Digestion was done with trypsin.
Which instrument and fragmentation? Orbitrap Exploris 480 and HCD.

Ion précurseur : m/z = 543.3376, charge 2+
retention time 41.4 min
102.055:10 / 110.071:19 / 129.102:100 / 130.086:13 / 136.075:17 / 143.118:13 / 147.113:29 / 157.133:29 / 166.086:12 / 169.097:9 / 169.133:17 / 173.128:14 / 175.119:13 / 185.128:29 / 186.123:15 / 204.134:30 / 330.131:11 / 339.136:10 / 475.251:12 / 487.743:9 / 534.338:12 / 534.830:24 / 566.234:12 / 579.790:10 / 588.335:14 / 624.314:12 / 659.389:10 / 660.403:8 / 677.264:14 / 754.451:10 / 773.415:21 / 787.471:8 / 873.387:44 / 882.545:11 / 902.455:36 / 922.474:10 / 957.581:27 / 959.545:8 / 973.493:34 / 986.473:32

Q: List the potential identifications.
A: {"KGLDINLKGK": "confident, 99%"}

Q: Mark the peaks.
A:
| m/z | ion |
|---|---|
| 129.102 | y1-H2O |
| 130.086 | y1-NH3 |
| 147.113 | y1 |
| 169.097 | b2-NH3 |
| 186.123 | b2 |
| 204.134 | y2 |
| 534.338 | prec-H2O^2 |
| 534.830 | prec-NH3^2 |
| 754.451 | b7 |
| 787.471 | y7 |
| 882.545 | b8 |
| 957.581 | y9 |
Probable co-eluting peptide: IAENAIQEAK (2+, m/z 543.79): b2 185.128, y4 475.251, y5 588.335, y7 773.415, y9 973.493